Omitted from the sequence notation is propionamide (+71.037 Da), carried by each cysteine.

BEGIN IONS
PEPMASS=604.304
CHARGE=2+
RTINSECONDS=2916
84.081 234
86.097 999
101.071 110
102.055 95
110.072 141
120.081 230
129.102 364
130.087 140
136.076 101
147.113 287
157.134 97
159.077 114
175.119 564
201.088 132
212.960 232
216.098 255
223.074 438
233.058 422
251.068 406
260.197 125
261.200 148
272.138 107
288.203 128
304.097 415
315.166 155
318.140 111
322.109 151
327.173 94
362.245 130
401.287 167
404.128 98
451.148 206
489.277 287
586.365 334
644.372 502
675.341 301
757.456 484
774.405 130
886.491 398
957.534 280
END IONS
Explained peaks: 175.119 -> y1 +R; 288.203 -> y2 +I; 401.287 -> y3 +I; 644.372 -> y5 +NE; 757.456 -> y6 +I; 886.491 -> y7 +E; 957.534 -> y8 +A; 251.068 -> b2 +M[+31.9898]S; 322.109 -> b3 +A; 451.148 -> b4 +E; 233.058 -> b2-H2O; 304.097 -> b3-H2O; 223.074 -> a2; 159.077 -> internal-SA; 201.088 -> internal-AE; 86.097 -> imm L/I; 102.055 -> imm E
Match: M[+31.9898]SAEINEIIR
Confidence in the match: probable
Close rivals: none found
Formula: C49H86N14O19S | Explained intensity: 58% | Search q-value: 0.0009 | From protein: Vinculin (VCL, A0ABI0NNT6) | Position in protein: 237-246 | Observed mass: 1206.593 Da | Stretches of unproven order: M1-S2, N6-E7

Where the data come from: The sample was obtained from Bos taurus. Proteolysis was carried out with trypsin. The measurements were made on Q Exactive HF.